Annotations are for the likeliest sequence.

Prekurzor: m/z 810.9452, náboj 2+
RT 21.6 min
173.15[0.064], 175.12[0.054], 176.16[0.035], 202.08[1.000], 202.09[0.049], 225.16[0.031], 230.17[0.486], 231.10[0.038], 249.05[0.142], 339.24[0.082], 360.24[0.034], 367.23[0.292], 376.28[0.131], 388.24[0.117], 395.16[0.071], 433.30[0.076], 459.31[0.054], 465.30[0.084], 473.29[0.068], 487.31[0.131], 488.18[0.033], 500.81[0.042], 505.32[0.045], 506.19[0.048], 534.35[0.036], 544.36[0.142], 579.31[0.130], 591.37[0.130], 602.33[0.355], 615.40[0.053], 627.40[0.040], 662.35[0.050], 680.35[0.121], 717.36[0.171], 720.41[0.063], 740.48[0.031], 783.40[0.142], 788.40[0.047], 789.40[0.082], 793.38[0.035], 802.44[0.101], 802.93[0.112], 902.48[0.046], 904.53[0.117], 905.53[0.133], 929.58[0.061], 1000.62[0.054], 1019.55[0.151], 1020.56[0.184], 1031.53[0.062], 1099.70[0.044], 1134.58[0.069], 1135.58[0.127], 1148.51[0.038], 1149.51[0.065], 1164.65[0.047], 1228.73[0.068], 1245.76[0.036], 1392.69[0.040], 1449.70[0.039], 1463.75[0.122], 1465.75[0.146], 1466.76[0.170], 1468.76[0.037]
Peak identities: {"376.28": "y1 +K[TMT6plex]", "433.30": "y2 +G", "534.35": "y3 +T", "591.37": "y4 +G", "720.41": "y5 +E", "904.53": "y7 +AI", "1019.55": "y8 +D", "1134.58": "y9 +N[Deamidated]", "388.24": "b2 +[TMT6plex]-GT", "487.31": "b3 +V", "602.33": "b4 +N[Deamidated]", "717.36": "b5 +D", "788.40": "b6 +A", "360.24": "a2", "459.31": "a3", "802.44": "p-NH3^2", "230.17": "whole tag", "905.53": "y7 isotope", "1020.56": "y8 isotope"}
Suggested sequence: [TMT6plex]-GTVN[Deamidated]DAIEGTGK[TMT6plex] (0.99)
Calculated mass: 1619.8772 Da; Explained intensity: 37%; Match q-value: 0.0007; Protein match: Outer membrane protein beta-barrel domain-containing protein (EU348_13410, A0A411DP24); Neutral mass: 1619.876 Da

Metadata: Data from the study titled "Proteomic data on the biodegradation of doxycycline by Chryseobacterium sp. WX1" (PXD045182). The sample is from Chryseobacterium sp. P567. The sample: strain: WX1; material: cells; time: 24 h; medium: doxycycline degradation medium. Digested with trypsin. Run on Orbitrap Exploris 480, fragmented with HCD.